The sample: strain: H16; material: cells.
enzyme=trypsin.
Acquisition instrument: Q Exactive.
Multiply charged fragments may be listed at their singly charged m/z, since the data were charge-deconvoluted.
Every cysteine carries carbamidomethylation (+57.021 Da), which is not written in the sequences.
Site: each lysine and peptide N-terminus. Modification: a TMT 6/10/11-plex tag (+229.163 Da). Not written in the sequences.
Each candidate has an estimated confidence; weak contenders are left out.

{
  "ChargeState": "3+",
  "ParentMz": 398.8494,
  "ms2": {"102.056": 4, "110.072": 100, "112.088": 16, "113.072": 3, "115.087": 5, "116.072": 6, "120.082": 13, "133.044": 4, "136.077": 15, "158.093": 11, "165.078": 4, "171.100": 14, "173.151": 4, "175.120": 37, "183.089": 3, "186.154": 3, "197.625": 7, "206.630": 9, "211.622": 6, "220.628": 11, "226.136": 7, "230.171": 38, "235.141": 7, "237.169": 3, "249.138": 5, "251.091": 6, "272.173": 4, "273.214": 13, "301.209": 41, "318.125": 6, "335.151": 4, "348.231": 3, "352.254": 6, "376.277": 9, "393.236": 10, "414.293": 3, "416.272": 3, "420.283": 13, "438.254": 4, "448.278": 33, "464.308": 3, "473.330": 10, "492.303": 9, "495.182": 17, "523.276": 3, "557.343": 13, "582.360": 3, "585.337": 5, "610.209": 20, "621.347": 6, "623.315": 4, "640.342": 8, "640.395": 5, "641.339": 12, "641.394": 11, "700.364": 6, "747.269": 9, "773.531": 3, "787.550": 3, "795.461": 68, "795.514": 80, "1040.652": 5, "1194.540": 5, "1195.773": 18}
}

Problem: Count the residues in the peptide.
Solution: The peptide is 7 residues long.

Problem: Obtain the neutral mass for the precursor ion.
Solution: It is 1193.526 Da, since (m/z − 1.00728) × 3 gives that value.

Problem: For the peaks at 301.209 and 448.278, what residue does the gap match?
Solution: Spacing 147.069 -> phenylalanine (F), residue mass 147.068.

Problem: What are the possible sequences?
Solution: AFHDCCR (0.99)

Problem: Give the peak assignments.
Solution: y(1) (175.120); y(2) (335.151); y(3) (495.182); y(4) (610.209); y(5) (747.269); b(1) (301.209); b(2) (448.278); b(3) (585.337); b(4) (700.364); y(1)-NH3 (158.093); y(2)-NH3 (318.125); a(1) (273.214); a(2) (420.283); a(3) (557.343); precursor (1194.540); immonium H (110.072); immonium R-NH3 (112.088); immonium F (120.082); immonium C(cam) (133.044); whole tag (230.171)